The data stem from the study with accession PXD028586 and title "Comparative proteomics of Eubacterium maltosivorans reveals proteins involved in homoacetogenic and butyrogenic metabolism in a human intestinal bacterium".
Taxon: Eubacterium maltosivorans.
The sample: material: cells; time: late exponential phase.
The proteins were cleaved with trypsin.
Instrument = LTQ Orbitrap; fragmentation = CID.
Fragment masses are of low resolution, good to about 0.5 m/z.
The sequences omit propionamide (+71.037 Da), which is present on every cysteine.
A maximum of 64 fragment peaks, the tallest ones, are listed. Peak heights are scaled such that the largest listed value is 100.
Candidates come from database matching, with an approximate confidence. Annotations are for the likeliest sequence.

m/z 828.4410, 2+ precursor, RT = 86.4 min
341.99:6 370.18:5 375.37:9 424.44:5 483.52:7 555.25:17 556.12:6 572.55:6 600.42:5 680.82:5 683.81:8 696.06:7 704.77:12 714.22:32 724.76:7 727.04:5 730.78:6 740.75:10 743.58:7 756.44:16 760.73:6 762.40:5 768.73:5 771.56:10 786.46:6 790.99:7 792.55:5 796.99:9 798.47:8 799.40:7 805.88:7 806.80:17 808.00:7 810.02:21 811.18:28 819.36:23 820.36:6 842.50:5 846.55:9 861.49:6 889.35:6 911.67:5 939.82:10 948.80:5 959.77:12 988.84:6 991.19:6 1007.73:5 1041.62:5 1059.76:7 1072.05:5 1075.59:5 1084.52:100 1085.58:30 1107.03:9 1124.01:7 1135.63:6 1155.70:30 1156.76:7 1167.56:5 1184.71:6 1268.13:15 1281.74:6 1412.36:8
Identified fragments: 1084.52 y9; 714.22 y13²⁺; 1155.70 y10; 1085.58 y9 13C; 819.36 parent-H2O²⁺; 555.25 b6-NH3; 771.56 y14²⁺; 375.37 y3; 798.47 b8; 1156.76 y10 13C; 1135.63 b11-NH3; 556.12 b6-NH3 13C; 1281.74 b12; 911.67 b9; 370.18 b4-H2O
Proposed sequence: NDGTLAPELIKEMPK
Confidence: very high
Mass error: +4.5 ppm | Share of listed intensity explained: 43% | Bond coverage: 7 of 14 | Neutral mass: 1654.867 Da | Order not fixed by the main ion series: G3-L5, P7-E8, I10-E12, M13-K15